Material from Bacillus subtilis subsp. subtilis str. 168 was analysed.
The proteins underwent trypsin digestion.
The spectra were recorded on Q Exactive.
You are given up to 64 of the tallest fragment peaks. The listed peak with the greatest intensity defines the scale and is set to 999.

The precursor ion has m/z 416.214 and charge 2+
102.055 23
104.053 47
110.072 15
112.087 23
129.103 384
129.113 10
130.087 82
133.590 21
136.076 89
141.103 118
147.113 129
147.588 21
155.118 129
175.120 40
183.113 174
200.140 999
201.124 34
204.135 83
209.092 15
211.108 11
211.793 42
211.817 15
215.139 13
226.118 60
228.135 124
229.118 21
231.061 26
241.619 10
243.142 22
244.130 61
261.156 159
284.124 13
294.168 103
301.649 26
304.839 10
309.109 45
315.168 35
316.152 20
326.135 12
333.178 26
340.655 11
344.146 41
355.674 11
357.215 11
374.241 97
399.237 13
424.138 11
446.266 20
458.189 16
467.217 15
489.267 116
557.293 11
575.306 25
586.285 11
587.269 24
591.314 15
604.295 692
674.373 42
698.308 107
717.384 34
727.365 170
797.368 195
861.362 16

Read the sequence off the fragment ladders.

Charge 2+ and m/z 416.214 put the neutral mass of the precursor at 830.413 Da.

y series, C-terminal residue first, counted from water plus a proton (19.018):
y1 147.113: +128.095 = K
y2 261.156: +114.043 = N
y3 374.241: +113.085 = L/I
y4 489.267: +115.026 = D
y5 604.295: +115.028 = D
y6 717.384: +113.089 = L/I
Remainder from the last y ion to MH+: 114.04 = N

Reading the b ions from the N-terminus, with a proton (1.007) as the start:
b2 228.135: +227.128 = maybe A + R, or L/I + N, or Q + V; order not shown
b4 458.189: +230.054 = a mass that would fit D + D
Delta (MH+ - H2O - last b): 355.22 = an unresolved gap

Result: NIDDLNK, 830.413 Da (calculated). The masses do not tell L from I, so that choice is not read from the ladders.

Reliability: high
Matched peaks:
| m/z | ion |
|---|---|
| 129.103 | y1-18 |
| 130.087 | y1-17 |
| 147.113 | y1 |
| 200.140 | a2 |
| 201.124 | int. ID-28 |
| 211.108 | b2-17 |
| 228.135 | b2 |
| 229.118 | int. ID |
| 231.061 | int. DD |
| 244.130 | y2-17 |
| 261.156 | y2 |
| 315.168 | a3 |
| 326.135 | b3-17 |
| 344.146 | int. IDD |
| 357.215 | y3-17 |
| 374.241 | y3 |
| 458.189 | b4 |
| 489.267 | y4 |
| 586.285 | y5-18 |
| 587.269 | y5-17 |
| 604.295 | y5 |
| 717.384 | y6 |